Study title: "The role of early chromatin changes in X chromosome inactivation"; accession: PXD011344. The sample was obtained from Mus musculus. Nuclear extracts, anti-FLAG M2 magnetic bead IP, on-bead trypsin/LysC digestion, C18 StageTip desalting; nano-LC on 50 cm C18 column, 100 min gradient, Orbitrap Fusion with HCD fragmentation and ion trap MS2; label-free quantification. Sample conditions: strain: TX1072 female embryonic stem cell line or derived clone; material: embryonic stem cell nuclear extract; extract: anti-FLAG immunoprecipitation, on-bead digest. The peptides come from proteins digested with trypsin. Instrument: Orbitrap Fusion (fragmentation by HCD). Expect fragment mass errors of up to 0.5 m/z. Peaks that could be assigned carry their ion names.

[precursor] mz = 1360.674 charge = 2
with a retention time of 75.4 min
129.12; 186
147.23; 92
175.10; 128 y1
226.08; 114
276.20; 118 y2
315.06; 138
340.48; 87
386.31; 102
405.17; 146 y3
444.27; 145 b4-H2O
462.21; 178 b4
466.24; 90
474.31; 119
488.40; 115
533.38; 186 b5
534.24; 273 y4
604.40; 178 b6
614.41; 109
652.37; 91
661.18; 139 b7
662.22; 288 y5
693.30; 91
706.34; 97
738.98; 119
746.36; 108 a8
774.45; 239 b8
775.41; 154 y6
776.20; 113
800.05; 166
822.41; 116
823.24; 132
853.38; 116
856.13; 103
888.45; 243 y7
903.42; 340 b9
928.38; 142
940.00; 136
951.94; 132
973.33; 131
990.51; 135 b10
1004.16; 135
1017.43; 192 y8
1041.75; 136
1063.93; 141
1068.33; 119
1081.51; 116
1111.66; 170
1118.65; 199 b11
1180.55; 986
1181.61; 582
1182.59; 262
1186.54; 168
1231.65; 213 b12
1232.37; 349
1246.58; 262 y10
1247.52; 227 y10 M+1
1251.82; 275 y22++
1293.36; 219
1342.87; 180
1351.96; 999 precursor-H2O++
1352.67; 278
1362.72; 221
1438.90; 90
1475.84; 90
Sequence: FAKDAAGLESQLQDTQELLQEETR (0.99)
Modified residues: none | Monoisotopic mass: 2719.3301 Da | Intensity explained: 43% | Backbone bonds with an ion: 19 of 23 | Protein match: Myosin-10 (Myh10, Q61879) | Location: 1306-1329 | Organism: Mus musculus